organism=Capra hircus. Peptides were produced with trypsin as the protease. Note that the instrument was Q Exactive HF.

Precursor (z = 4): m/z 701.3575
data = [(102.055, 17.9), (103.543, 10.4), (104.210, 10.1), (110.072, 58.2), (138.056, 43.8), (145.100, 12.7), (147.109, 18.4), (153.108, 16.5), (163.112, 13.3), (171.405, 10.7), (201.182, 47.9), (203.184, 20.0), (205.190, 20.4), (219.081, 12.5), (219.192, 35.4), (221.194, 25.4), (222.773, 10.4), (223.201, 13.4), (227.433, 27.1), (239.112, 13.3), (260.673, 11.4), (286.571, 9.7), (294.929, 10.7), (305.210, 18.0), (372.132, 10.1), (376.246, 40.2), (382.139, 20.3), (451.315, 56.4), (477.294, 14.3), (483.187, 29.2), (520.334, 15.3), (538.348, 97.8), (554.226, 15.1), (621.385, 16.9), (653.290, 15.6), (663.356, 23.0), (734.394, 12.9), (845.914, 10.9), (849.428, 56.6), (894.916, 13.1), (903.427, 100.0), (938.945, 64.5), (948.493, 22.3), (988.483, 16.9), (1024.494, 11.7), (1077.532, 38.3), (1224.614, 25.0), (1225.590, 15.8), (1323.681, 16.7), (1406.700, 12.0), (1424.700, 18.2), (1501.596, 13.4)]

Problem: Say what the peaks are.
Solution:
451.32,y1 +K(itraq8)
538.35,y2 +S
376.25,b1 +(itraq8)-A
477.29,b2 +T
663.36,b4 +GE
734.39,b5 +A
849.43,b6 +D
948.49,b7 +V
1077.53,b8 +E
1224.61,b9 +F
1323.68,b10 +V
1424.70,b11 +T
845.91,b13^2+ +HE
903.43,b14^2+ +D
938.95,b15^2+ +A
988.48,b16^2+ +V
520.33,y2-H2O
260.67,y2-H2O^2+
621.39,y3-CH4SO
1406.70,b11-H2O
219.08,internal-AM(ox)
239.11,internal-TH
102.06,imm(E)
110.07,imm(H)
305.21,cleaved tag

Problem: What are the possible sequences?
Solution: (itraq8)-ATGEADVEFVTHEDAVAAM(ox)SK(itraq8)
Match confidence: confident

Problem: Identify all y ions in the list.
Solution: y1 and y2.

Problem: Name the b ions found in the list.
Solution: b1, b2, b4, b5, b6, b7, b8, b9, b10, b11, b13, b14, b15 and b16.

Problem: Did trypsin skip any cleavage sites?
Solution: Count: 0.